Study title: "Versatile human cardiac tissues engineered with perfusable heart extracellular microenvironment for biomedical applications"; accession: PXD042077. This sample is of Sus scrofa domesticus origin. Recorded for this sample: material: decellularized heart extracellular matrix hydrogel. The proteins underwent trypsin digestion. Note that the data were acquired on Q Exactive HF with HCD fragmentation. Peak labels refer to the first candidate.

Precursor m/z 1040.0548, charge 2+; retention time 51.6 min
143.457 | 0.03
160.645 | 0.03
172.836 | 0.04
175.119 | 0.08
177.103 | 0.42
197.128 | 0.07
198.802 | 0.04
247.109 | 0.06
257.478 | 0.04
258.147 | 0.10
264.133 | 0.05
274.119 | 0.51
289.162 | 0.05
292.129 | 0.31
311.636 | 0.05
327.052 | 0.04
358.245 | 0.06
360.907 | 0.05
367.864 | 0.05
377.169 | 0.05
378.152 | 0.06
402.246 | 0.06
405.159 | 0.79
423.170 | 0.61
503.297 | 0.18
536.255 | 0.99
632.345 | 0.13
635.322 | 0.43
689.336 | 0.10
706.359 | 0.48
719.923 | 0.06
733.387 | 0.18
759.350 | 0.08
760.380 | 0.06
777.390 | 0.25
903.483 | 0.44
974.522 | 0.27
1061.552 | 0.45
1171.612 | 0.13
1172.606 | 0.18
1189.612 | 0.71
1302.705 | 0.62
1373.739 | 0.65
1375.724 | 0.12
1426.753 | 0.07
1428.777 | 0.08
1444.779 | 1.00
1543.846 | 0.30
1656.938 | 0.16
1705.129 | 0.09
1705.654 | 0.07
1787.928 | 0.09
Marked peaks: 175.119 = y1, 289.162 = y2, 402.246 = y3, 503.297 = y4, 632.345 = y5, 733.387 = y6, 903.483 = y8, 974.522 = y9, 1061.552 = y10, 1189.612 = y11, 1302.705 = y12, 1373.739 = y13, 1444.779 = y14, 1543.846 = y15, 1656.938 = y16, 292.129 = b2, 423.170 = b3, 536.255 = b4, 635.322 = b5, 706.359 = b6, 777.390 = b7, 1171.612 = y11-H2O, 1172.606 = y11-NH3, 1426.753 = y14-H2O, 274.119 = b2-H2O, 405.159 = b3-H2O, 177.103 = a1, 264.133 = a2
Best match: (+57.02)-FSMLVAAIQSAGLTETLNR
ID confidence: 75%
Alternatives: nothing close
Observed mass: 2078.095 Da